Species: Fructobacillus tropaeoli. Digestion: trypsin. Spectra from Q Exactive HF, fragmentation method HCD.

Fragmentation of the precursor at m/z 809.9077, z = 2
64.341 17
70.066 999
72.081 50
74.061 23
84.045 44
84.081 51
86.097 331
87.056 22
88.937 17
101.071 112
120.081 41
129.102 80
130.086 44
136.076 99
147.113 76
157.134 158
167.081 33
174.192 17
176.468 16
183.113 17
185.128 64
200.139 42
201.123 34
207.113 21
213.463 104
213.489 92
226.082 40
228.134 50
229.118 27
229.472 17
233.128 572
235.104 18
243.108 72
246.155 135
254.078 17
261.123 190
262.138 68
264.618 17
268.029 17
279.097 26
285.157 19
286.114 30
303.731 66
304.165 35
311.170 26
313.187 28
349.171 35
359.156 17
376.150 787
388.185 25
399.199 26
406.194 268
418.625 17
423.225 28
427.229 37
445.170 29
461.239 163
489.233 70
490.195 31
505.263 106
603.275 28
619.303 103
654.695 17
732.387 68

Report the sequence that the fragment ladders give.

From precursor m/z 809.9077 and charge 2+, the neutral mass comes to 1617.801 Da.

y ladder from the C-terminus, baseline water + proton = 19.018:
y1 147.113: +128.095 = K
y2 262.138: +115.025 = D
y3 349.171: +87.033 = S
y4 406.194: +57.023 = G
y5 505.263: +99.069 = V
y6 619.303: +114.040 = N
y7 732.387: +113.084 = L/I
From the last y ion to the intact peptide (MH+): 886.42 = unidentified residues

Series: b; read from: N-terminus; start: a proton (1.007):
b2 261.123: +260.116 = possibly L/I + M(+15.99), or P + Y
b3 376.150: +115.027 = D
b4 489.233: +113.083 = L/I
b5 603.275: +114.042 = N

Joining the ladders at b 603.275 and y 732.387: 284.15 = possibly Q + R

Reading, N- to C-terminus: [260.116 Da]DLN[284.15 Da]LNVGSDK (unresolved stretches are given as masses). Read L as L or I.

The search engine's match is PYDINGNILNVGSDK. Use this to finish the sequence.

- PY: calculated 260.116, observed 260.116
- GNI: calculated 284.148, observed 284.15
Its calculated mass is 1617.800 Da, and the precursor gives 1617.801.

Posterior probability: 0.99
Assignments:
m/z 70.066: immonium P
m/z 376.150: b3
m/z 233.128: a2
m/z 86.097: immonium L/I
m/z 406.194: y4
m/z 261.123: b2
m/z 461.239: a4
m/z 505.263: y5
m/z 619.303: y6
m/z 136.076: immonium Y
m/z 129.102: y1-H2O
m/z 147.113: y1
m/z 489.233: b4
m/z 262.138: y2
m/z 732.387: y7
m/z 84.081: immonium K-NH3
m/z 72.081: immonium V
m/z 228.134: int IN
m/z 130.086: y1-NH3
m/z 200.139: int IN-CO
m/z 349.171: y3
m/z 201.123: int DI-CO
m/z 286.114: int NGN
m/z 603.275: b5
m/z 229.118: int DI
m/z 399.199: int INGN
m/z 279.097: int YD
m/z 388.185: y4-H2O
m/z 87.056: immonium N
m/z 285.157: int ING
m/z 359.156: int VGSD